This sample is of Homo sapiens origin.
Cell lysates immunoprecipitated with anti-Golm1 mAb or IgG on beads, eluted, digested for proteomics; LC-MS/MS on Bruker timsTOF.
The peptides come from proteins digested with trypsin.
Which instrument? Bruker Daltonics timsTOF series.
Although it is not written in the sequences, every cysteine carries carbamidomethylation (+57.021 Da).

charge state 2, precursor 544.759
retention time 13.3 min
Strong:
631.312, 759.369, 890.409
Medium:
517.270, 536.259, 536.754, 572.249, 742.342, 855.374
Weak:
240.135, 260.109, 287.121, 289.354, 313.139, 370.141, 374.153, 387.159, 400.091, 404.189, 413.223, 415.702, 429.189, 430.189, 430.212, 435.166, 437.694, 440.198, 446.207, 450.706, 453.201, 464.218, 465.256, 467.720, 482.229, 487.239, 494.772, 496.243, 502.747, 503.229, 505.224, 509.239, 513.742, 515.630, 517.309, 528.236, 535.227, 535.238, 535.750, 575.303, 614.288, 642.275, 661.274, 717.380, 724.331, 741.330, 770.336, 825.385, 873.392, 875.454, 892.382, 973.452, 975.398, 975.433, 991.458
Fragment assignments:
- y3, 404.189
- y4, 517.270
- y5, 631.312
- y6, 759.369
- y7, 890.409
- y8, 991.458
- b5, 572.249
- y3-NH3, 387.159
- y5-NH3, 614.288
- y6-NH3, 742.342
- y7-NH3, 873.392
- y8-H2O, 973.452
- b4-H2O, 440.198
- precursor-H2O(2+), 535.750
Candidate: [Delta:H(2)C(2)]-ATMQNLNDR, 85%
Explained intensity: 58%; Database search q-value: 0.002; Observed mass: 1087.503 Da; Order not shown by the fragments: N7-R9